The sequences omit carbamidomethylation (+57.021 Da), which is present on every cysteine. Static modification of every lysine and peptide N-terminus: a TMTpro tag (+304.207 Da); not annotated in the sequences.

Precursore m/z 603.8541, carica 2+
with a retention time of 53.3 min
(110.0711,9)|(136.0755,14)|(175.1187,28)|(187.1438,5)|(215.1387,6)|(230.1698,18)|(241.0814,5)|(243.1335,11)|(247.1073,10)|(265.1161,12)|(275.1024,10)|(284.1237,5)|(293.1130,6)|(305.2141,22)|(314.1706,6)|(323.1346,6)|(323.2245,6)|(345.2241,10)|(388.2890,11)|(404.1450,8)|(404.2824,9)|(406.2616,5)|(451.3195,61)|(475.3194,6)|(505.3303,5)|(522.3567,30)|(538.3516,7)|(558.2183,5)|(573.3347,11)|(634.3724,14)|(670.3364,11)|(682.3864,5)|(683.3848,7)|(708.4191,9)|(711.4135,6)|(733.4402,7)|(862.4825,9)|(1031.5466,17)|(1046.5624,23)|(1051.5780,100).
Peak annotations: [(175.1187, "y1"), (345.2241, "y3"), (573.3347, "y5"), (406.2616, "b1"), (505.3303, "b2"), (634.3724, "b3"), (733.4402, "b4"), (862.4825, "b5"), (305.2141, "cleaved tag")]
Hits:
1. TVEVEAVR (0.99)
PTMs: only the fixed ones
Molecular formula: C46[13C]7H92N12[15N]2O17
Precursor error: -0.3 ppm
Intensity explained: 20%
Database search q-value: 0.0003
Taxon: Mus musculus

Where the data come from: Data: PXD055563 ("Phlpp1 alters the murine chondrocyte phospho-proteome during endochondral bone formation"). Source species: Mus musculus. Recorded for this sample: material: chondrocytes; extract: total protein (unenriched); fraction: 04. Digestion: trypsin. Spectrometer: Orbitrap Fusion Lumos.